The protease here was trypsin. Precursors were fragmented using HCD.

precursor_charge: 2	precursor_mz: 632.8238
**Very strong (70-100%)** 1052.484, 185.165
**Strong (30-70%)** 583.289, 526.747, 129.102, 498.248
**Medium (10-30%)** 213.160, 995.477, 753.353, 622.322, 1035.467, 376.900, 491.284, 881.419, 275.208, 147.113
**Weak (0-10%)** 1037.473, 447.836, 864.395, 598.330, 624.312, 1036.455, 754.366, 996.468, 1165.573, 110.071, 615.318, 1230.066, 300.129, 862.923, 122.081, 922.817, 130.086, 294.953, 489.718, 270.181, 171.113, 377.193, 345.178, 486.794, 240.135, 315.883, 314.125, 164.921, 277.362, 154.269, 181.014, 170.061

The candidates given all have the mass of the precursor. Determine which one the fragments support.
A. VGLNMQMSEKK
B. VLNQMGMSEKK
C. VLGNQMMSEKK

C. A count of matched b and y ions gives 9 for A, 9 for B and 13 for C.

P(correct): 99%
Marked peaks: [(1052.484, "y9"), (185.165, "a2"), (583.289, "y10²⁺"), (526.747, "y9²⁺"), (129.102, "y1-H2O"), (213.160, "b2"), (995.477, "y8"), (753.353, "y6"), (622.322, "y5"), (1035.467, "y9-NH3"), (491.284, "y4"), (881.419, "y7"), (275.208, "y2"), (147.113, "y1"), (864.395, "y7-NH3"), (624.312, "parent-NH3²⁺"), (1165.573, "y10"), (300.129, "GNQ internal"), (130.086, "y1-NH3"), (489.718, "y8-NH3²⁺"), (270.181, "b3"), (171.113, "LG internal"), (345.178, "SEK internal")]